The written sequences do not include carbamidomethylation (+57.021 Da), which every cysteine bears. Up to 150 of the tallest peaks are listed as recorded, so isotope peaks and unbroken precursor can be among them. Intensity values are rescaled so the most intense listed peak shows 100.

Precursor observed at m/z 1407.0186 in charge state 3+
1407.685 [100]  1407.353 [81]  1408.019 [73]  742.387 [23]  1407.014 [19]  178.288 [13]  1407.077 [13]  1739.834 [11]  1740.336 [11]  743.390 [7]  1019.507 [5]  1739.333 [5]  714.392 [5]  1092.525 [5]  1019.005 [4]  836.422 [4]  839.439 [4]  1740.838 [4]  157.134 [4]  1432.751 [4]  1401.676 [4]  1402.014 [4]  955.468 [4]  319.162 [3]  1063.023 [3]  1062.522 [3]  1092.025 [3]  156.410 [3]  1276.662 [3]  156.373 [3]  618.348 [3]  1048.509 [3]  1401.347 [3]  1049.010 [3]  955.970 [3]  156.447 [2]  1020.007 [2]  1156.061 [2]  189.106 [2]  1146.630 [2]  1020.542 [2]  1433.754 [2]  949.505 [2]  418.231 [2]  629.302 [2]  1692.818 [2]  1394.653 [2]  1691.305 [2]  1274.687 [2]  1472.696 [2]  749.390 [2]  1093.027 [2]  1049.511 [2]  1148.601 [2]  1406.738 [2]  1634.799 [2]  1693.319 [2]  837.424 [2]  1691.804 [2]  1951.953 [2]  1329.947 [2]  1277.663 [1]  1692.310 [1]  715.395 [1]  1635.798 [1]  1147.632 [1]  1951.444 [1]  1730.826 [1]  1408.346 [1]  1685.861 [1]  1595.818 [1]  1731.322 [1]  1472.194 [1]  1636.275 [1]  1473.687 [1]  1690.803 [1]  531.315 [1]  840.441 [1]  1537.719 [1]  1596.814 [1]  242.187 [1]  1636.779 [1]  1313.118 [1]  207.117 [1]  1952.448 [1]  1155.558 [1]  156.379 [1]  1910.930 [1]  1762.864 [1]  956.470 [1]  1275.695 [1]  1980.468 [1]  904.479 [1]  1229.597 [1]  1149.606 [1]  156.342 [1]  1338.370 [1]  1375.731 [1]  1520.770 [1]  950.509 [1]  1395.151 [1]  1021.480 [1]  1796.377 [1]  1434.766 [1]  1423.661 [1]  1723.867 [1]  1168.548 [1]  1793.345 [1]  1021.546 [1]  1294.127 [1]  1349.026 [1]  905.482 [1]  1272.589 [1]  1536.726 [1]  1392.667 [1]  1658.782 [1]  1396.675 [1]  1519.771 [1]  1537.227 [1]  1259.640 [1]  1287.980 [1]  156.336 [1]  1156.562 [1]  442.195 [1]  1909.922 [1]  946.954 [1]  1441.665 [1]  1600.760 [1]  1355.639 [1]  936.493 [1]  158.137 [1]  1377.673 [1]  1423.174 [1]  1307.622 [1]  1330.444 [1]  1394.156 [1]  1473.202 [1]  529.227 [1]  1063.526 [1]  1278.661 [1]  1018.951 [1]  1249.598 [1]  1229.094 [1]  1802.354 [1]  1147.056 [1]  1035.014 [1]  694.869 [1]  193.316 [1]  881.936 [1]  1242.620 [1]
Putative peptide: RGETGQLPPPIQNMDQFWSPSEQYGVQQALSMSLVGDK, very strong, 99%
Mods: none
Chemical formula: C184H284N50O60S2
Mass error: +4.5 ppm
Explained intensity: 85%
Bonds covered: 27 of 37
From protein: Luciferase-like monooxygenase (yhbW, P0ADV5)
Species: Escherichia coli
Neutral mass: 4218.034 Da
Stretches of unproven order: R1-Q6, P10-I11, P20-E22, G36-K38
Annotated peaks: 319.162 y3, 418.231 y4, 442.195 internal PSEQ, 531.315 y5, 618.348 y6, 629.302 b6, 694.869 b13^2+, 714.392 a7, 715.395 a7 isotope, 742.387 b7, 743.390 b7 isotope, 749.390 y7, 836.422 y8, 837.424 y8 isotope, 839.439 b8, 840.441 b8 isotope, 881.936 b16^2+, 936.493 b9, 946.954 b17-NH3^2+, 949.505 y9, 950.509 y9 isotope, 955.468 b17^2+, 955.970 b17^2+ isotope, 956.470 b17^2+ 2nd isotope, 1019.005 y19^2+, 1019.507 y19^2+ isotope, 1020.007 y19^2+ 2nd isotope, 1020.542 y10, 1021.546 y10 isotope, 1048.509 b18^2+, 1049.010 b18^2+ isotope, 1049.511 b18^2+ 2nd isotope, 1062.522 y20^2+, 1063.023 y20^2+ isotope, 1063.526 y20^2+ 2nd isotope, 1092.025 b19^2+, 1092.525 b19^2+ isotope, 1093.027 b19^2+ 2nd isotope, 1146.630 b11, 1147.056 y21-NH3^2+, 1147.632 b11 isotope, 1148.601 y11, 1149.606 y11 isotope, 1155.558 y21^2+, 1156.061 y21^2+ isotope, 1156.562 y21^2+ 2nd isotope, 1229.094 y22^2+, 1229.597 y22^2+ isotope, 1259.640 y12-NH3, 1274.687 b12, 1275.695 b12 isotope, 1276.662 y12, 1277.663 y12 isotope, 1278.661 y12 2nd isotope, 1375.731 y13, 1394.156 b24^2+, 1394.653 b24^2+ isotope, 1395.151 b24^2+ 2nd isotope, 1401.347 p-NH3^3+, 1401.676 p-NH3^3+ isotope, 1402.014 p-NH3^3+ 2nd isotope, 1407.014 p^3+, 1407.353 p^3+ isotope, 1407.685 p^3+ 2nd isotope, 1408.019 p^3+ 3rd isotope, 1432.751 y14, 1433.754 y14 isotope, 1434.766 y14 2nd isotope, 1472.194 b26^2+, 1472.696 b26^2+ isotope, 1473.202 b26^2+ 2nd isotope, 1519.771 b14, 1520.770 b14 isotope, 1595.818 y15, 1596.814 y15 isotope, 1634.799 b15, 1635.798 b15 isotope, 1690.803 y30^2+, 1691.305 y30^2+ isotope, 1691.804 y30^2+ 2nd isotope, 1692.310 y30^2+ 3rd isotope, 1723.867 y16, 1730.826 y31-NH3^2+, 1731.322 y31-NH3^2+ isotope, 1739.333 y31^2+, 1739.834 y31^2+ isotope, 1740.336 y31^2+ 2nd isotope, 1740.838 y31^2+ 3rd isotope, 1762.864 b16, 1909.922 b17, 1910.930 b17 isotope

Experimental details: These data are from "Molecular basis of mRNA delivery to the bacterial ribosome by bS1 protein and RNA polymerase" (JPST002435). Sample from Escherichia coli. Sample conditions: fraction: peptide SEC fraction 5. Digestion of the proteins employed trypsin. Note that the data were acquired on Orbitrap Fusion Lumos with HCD fragmentation.